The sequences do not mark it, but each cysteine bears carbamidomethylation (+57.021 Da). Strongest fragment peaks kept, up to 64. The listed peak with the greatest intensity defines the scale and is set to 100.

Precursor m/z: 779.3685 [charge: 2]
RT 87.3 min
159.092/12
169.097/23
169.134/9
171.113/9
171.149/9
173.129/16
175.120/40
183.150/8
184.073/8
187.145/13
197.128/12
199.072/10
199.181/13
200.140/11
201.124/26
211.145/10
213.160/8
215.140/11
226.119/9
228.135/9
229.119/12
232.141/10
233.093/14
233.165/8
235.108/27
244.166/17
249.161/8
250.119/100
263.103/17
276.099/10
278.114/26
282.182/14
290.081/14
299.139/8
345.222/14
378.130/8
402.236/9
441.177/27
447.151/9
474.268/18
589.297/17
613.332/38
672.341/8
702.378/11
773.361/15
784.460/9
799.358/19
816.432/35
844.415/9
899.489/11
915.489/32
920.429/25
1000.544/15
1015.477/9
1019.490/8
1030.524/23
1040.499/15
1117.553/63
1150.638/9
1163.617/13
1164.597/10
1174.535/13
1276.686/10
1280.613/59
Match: NYYSDVNIDEIGR (confidence 0.99)
Elemental formula: C67H100N18O25; Monoisotopic mass: 1556.7107 Da; Bonds covered: 11 of 12; Precursor neutral mass: 1556.722 Da; Peptide ends: one end was not made by the enzyme; Residues the ladder does not order: N1-Y2
Matched peaks:
175.120  y1
232.141  y2
345.222  y3
474.268  y4
589.297  y5
702.378  y6
816.432  y7
915.489  y8
1030.524  y9
1117.553  y10
1280.613  y11
278.114  b2
441.177  b3
250.119  a2
171.113  int. IG
200.140  int. NI-28
201.124  int. ID-28
228.135  int. NI
229.119  int. ID

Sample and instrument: Proteolysis was carried out with trypsin. Mass spectrometer: Q Exactive.